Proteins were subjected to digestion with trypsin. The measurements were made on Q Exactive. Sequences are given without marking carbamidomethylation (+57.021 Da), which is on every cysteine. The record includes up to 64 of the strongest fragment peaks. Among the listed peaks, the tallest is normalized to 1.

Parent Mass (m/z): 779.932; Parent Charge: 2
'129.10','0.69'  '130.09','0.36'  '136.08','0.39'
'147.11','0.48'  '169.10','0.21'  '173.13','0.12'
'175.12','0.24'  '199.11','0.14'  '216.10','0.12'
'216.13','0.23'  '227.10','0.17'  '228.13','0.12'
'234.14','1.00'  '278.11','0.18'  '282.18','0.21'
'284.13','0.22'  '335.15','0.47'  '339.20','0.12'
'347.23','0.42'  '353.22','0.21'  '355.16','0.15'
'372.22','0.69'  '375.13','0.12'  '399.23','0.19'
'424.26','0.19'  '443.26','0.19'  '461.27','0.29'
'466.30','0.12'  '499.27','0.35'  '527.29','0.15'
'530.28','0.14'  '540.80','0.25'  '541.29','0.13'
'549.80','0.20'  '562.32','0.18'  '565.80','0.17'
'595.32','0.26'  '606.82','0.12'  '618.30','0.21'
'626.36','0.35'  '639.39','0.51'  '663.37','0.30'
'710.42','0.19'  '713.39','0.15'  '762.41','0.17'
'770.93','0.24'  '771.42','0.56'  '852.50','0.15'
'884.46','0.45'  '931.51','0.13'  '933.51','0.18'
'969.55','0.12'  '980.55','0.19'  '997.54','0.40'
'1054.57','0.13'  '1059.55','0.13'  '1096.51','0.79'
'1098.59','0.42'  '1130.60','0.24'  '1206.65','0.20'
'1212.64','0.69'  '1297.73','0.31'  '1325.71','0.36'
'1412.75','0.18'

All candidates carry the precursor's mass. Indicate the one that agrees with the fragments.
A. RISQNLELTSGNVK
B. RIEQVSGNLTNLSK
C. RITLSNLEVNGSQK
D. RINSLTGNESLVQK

B, RIEQVSGNLTNLSK. b and y ions that find a matching peak: 2 for A, 20 for B, 2 for C and 2 for D.

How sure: 0.99
Assigned peaks: 147.11 y1, 234.14 y2, 347.23 y3, 461.27 y4, 562.32 y5, 933.51 y9, 399.23 b3, 527.29 b4, 626.36 b5, 713.39 b6, 884.46 b8, 997.54 b9, 499.27 b9^2, 1098.59 b10, 549.80 b10^2, 1212.64 b11, 606.82 b11^2, 1325.71 b12, 663.37 b12^2, 1412.75 b13, 129.10 y1-18, 130.09 y1-17, 216.13 y2-18, 443.26 y4-18, 540.80 b10-18^2, 541.29 b10-17^2, 969.55 a9, 1297.73 a12, 770.93 p-18^2, 771.42 p-17^2, 216.10 internal-TN, 228.13 internal-QV